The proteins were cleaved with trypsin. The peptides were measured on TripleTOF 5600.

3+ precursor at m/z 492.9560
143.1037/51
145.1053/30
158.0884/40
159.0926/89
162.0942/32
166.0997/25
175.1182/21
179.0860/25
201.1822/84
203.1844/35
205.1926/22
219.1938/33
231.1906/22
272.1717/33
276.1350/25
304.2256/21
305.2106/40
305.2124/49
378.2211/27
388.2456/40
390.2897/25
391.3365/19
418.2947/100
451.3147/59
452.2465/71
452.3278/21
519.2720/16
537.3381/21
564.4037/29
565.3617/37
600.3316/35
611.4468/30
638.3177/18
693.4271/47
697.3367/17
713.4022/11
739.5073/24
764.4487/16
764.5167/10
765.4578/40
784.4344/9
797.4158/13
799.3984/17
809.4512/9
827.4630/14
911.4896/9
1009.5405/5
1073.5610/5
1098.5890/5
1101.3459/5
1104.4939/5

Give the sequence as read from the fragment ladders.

In neutral form, the 3+ precursor at m/z 492.9560 has a mass of 1475.846 Da.

y series | from C-terminus | start H2O + H+ (19.018):
y1 451.3147: +432.2969 = K(+304.21)
y3 713.4022: +262.0875 = a gap that fits C(+45.99) + L/I, or D + F, or M + M (order open)
y4 784.4344: +71.0322 = A
Interval from the last y ion to the full peptide (MH+): 692.42 = an unassigned stretch

The b ladder begins at 1.007 (a proton) and is read from the N-terminus:
b1 418.2947: +417.2874 = L/I with the terminal +304.21
b2 565.3617: +147.0670 = F
b3 693.4271: +128.0654 = Q
b4 764.4487: +71.0216 = A
Subtracting water and the last b ion from MH+: 694.39 = an unassigned stretch

So far the sequence reads (itraq8)-LFQA{262.0875}K(itraq8), with masses in place of the unread parts. Any L could be I.

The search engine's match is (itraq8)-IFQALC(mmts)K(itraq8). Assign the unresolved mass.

LC(mmts) weighs 262.081, for the gap of 262.0875.
Its calculated mass is 1475.845 Da, and the precursor gives 1475.846.

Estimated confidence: highly likely, 95%
Labelled peaks:
305.2106	cleaved tag
418.2947	b_1
451.3147	y_1
565.3617	b_2
693.4271	b_3
713.4022	y_3
764.4487	b_4
784.4344	y_4